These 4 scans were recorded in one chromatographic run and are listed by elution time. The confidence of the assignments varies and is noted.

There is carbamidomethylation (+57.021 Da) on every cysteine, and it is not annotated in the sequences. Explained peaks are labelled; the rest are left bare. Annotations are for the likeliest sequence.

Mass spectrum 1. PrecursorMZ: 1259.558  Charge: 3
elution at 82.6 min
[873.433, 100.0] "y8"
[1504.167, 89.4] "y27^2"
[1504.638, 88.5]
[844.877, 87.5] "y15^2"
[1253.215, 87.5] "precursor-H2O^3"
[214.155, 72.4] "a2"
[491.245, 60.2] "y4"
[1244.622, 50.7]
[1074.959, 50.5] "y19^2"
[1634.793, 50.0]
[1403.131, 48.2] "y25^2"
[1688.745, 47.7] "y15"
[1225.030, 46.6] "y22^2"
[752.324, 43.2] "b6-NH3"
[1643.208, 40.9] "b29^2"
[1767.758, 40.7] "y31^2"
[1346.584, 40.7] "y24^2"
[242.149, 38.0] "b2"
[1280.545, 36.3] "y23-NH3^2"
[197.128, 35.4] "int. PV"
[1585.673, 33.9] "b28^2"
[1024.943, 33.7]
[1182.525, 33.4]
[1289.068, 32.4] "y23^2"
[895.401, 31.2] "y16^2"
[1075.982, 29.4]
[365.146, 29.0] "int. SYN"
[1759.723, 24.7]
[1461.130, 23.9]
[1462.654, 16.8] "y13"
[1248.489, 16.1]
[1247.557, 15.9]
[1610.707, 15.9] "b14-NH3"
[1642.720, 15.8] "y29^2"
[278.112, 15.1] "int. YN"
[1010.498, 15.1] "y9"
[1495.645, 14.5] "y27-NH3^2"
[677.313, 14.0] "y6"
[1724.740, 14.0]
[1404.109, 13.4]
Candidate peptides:
  QISYNYSDLDQSNVTEETPEGEEHHPVADTENK via the M+1 peak	85%
  other	15%
Elemental formula: C158H235N43O65
Backbone bonds with an ion: 16 of 32

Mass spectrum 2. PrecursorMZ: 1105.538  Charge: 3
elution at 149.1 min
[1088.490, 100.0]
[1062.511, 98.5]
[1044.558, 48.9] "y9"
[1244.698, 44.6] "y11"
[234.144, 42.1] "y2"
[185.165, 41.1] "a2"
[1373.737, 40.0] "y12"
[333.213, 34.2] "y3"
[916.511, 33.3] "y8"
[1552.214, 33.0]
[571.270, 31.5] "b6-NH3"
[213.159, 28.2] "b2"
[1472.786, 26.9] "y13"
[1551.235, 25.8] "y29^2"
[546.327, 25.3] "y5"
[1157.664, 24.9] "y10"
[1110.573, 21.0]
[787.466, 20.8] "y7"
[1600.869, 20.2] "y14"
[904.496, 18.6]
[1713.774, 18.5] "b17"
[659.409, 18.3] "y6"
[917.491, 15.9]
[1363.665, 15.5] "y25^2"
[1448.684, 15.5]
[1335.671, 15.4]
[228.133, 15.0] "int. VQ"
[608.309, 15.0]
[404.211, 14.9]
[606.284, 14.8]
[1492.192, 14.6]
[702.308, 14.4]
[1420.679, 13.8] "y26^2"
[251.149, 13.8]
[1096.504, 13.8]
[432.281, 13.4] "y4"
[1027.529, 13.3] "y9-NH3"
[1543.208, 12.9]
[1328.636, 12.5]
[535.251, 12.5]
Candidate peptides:
  LVSSSNAMENASHQASVQVESLQEQLNVVSK via the M+1 peak	45%
  LVSSSN[Deamidated]AMENASHQASVQVESLQEQLNVVSK	20%
  LVSSSNAMEN[Deamidated]ASHQASVQVESLQEQLNVVSK	10%
  LVSSSNAMENASHQ[Deamidated]ASVQVESLQEQLNVVSK	10%
  other	15%

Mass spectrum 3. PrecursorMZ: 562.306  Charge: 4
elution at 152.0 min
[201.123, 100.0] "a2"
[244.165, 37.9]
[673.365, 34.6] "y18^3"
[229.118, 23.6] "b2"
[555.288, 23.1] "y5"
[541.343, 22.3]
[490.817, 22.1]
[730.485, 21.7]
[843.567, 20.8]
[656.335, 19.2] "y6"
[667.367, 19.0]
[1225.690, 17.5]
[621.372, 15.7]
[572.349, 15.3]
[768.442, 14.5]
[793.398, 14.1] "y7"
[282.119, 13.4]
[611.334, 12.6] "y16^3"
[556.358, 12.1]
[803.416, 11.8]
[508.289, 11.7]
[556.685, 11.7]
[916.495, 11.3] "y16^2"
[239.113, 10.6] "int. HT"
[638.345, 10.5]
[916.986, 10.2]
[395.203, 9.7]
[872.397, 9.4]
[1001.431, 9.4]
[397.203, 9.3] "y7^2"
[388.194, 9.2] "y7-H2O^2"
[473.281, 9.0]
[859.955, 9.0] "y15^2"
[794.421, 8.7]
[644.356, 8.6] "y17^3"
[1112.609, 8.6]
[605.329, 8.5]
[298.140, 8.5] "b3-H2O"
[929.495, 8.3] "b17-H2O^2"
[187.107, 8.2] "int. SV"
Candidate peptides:
  DLSVLMDRLPSLLHTPSSHK	90%
Elemental formula: C98H164N28O30S
Backbone bonds with an ion: 7 of 19

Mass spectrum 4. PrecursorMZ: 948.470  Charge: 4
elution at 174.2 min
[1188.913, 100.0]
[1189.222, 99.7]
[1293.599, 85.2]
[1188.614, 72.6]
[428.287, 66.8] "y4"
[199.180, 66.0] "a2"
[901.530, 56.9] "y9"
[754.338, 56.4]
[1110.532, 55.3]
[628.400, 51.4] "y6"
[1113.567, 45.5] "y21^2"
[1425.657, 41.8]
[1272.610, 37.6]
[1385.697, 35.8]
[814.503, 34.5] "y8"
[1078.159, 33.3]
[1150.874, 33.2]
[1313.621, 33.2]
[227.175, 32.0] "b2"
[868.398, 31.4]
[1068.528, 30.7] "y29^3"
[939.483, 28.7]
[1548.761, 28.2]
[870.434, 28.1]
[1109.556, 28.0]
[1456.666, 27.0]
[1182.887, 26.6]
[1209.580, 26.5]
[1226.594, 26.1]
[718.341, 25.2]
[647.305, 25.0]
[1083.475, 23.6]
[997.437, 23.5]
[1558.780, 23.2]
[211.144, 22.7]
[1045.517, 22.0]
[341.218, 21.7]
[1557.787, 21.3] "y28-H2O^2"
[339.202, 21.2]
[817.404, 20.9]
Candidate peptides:
  LLDNMAEFFRPTEQDLQHGNSMNSLSSVSLPLAK via the M+1 peak	30%
  LLDN[Deamidated]MAEFFRPTEQDLQHGNSMNSLSSVSLPLAK	15%
  other	55%

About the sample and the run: Source organism: Homo sapiens. Sample details: material: cell lysate tryptic digest; method: 1D RP UHPLC-MS/MS, 240 min gradient. Proteins were subjected to digestion with trypsin. Ions fragmented via HCD.